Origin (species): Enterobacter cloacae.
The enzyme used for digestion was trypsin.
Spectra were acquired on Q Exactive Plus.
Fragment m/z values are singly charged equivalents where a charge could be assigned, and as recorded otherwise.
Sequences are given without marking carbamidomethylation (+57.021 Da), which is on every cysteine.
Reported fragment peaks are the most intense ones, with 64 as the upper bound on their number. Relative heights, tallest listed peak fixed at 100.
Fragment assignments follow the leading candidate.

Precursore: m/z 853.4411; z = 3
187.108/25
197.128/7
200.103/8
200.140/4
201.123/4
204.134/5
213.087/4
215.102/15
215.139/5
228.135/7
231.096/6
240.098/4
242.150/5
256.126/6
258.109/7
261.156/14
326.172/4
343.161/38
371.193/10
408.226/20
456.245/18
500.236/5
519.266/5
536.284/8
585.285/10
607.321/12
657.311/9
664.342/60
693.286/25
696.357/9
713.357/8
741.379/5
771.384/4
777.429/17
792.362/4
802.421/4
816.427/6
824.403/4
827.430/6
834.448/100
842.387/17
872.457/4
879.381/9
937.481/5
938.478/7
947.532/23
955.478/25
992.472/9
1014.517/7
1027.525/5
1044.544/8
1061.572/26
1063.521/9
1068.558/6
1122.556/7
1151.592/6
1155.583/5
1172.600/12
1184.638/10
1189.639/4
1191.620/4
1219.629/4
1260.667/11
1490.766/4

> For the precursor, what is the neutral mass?
Using (m/z − 1.00728) × 3, the mass is 2557.301 Da.

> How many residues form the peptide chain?
Residues: 24.

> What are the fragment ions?
204.134 y2 +GK, 261.156 y3 +G, 408.226 y4 +F, 536.284 y5 +Q, 607.321 y6 +A, 664.342 y7 +G, 777.429 y8 +L, 834.448 y9 +G, 947.532 y10 +L, 1061.572 y11 +N, 1189.639 y12 +Q, 1260.667 y13 +A, 1490.766 y15 +TE, 802.421 y16^2 +L, 1172.600 y22^2, 215.102 b2 +DV, 343.161 b3 +Q, 456.245 b4 +L, 585.285 b5 +E, 713.357 b6 +Q, 842.387 b7 +E, 955.478 b8 +L, 1068.558 b9 +L, 519.266 y5-17, 1044.544 y11-17, 1151.592 b10-18, 187.108 a2, 197.128 int. LT-18, 200.103 int. AQ, 200.140 int. VQ-28, 213.087 int. TE-18, 215.139 int. LT, 228.135 int. VQ, 231.096 int. TE, 240.098 int. EQ-18, 242.150 int. QL, 258.109 int. EQ, 371.193 int. QLE, 500.236 int. LEQE

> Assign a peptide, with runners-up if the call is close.
DVQLEQELLTEAQNLGLGAQFGGK (confidence 0.99)

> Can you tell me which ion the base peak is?
The ion y9 accounts for m/z 834.448: the last 9 residues (GLGAQFGGK), charge 1+.

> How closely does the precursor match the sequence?
Computed m/z 853.4414, giving -0.4 ppm error.

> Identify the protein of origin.
Fumarate hydratase class I (HWQ14_17640, A0A7H8UI07), residues 269 to 292.

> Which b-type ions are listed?
b2, b3, b4, b5, b6, b7, b8 and b9.